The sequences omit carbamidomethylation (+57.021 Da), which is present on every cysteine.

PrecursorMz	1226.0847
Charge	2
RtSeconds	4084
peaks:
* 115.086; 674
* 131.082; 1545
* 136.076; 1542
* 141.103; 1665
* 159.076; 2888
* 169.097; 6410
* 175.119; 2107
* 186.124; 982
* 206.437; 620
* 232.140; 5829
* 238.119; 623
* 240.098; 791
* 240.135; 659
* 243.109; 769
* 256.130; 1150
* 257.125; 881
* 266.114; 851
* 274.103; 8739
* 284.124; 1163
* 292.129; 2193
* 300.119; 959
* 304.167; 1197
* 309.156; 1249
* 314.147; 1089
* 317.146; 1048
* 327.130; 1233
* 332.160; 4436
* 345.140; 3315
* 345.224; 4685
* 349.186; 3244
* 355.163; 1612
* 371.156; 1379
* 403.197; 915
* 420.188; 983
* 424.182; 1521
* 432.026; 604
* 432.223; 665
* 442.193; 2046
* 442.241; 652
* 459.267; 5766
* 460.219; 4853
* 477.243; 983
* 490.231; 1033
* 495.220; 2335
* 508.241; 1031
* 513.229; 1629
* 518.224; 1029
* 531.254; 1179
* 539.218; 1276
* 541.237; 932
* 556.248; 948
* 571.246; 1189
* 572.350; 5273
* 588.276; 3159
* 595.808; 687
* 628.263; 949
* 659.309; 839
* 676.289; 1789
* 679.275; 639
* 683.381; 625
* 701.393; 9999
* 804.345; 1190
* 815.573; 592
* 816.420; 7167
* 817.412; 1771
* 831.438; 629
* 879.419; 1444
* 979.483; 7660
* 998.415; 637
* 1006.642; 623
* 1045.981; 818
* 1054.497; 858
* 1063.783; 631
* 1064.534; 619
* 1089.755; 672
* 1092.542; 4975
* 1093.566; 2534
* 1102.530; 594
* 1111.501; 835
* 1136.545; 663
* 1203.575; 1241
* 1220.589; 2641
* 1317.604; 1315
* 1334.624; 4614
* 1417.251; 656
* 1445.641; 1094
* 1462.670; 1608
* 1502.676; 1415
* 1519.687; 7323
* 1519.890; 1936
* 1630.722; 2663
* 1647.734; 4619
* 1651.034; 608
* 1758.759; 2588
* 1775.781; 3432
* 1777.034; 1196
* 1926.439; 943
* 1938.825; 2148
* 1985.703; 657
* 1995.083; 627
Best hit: SADAPAYQQGQNQLYN[+0.9840]ELNLGR, probability 0.99
Mods: deamidation on N16
Molecular formula: C104H159N31O38
Monoisotopic mass: 2450.1462 Da
Precursor mass error: +3.5 ppm
Share of listed intensity explained: 55%
Bond coverage: 15 of 21
Taxon: Homo sapiens
Explained peaks: 131.082 a2, 136.076 imm. Y, 141.103 int. AP-CO, 159.076 b2, 169.097 int. AP, 175.119 y1, 232.140 y2, 240.135 int. APA, 243.109 int. QN, 257.125 int. QQ, 274.103 b3, 284.124 int. DAP, 292.129 int. YQ, 314.147 int. QQG, 317.146 a4, 327.130 b4-H2O, 332.160 int. PAY, 345.140 b4, 345.224 y3, 355.163 int. ADAP, 403.197 int. APAY, 420.188 int. YQQ, 424.182 b5-H2O, 442.193 b5, 442.241 y4-NH3, 459.267 y4, 460.219 int. PAYQ, 495.220 b6-H2O, 513.229 b6, 572.350 y5, 588.276 int. PAYQQ, 676.289 b7, 683.381 y6-H2O, 701.393 y6, 804.345 b8, 816.420 y7, 979.483 y8

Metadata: The origin of the sample is Homo sapiens. Sample details: clinical group: histologically normal; time: adult; material: CD8+ T cells; extract: basic reversed-phase peptide fractionation; method: basic reversed-phase fractionation, LTQ Orbitrap Elite; fraction: 06. The protein sample was treated with trypsin for digestion. Fragmentation type: HCD.